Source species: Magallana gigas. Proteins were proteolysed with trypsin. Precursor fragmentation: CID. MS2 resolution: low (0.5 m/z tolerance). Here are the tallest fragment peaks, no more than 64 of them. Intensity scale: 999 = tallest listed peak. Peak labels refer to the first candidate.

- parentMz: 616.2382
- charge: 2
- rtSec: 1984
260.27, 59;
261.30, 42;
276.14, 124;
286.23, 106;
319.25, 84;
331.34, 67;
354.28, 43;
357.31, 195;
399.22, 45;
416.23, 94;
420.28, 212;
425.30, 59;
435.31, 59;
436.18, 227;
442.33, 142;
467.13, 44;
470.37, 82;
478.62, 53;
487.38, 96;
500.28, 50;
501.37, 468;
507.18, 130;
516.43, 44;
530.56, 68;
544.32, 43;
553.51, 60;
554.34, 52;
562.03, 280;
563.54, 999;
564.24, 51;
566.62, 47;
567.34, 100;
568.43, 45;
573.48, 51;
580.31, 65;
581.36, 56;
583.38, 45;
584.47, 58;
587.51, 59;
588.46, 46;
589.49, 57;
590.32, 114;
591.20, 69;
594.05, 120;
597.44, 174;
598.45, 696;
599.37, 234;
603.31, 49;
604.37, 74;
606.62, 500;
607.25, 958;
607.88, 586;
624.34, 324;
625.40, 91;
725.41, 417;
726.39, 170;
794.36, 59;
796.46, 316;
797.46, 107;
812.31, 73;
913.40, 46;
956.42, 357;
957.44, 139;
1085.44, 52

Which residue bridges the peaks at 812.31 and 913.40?
For a gap of 101.09, the match is threonine (T), with residue mass 101.05.

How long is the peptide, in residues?
11 residues.

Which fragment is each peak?
276.14: b_2, 319.25: y_3, 420.28: y_4, 436.18: b_3, 507.18: b_4, 567.34: y_5, 568.43: y_5 isotope, 580.31: a_5, 590.32: b_5-H2O, 607.25: precursor-H2O^2, 624.34: y_6, 625.40: y_6 isotope, 725.41: y_7, 726.39: y_7 isotope, 794.36: b_7-H2O, 796.46: y_8, 797.46: y_8 isotope, 812.31: b_7, 913.40: b_8, 956.42: y_9, 957.44: y_9 isotope, 1085.44: b_10

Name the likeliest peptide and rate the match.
{"C(+57.02)DC(+57.02)ATGFTGDK": 0.99}

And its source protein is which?
Metalloendopeptidase (A0A8W8P166), residues 767 to 777 (not unique: other genes encoding it, 2).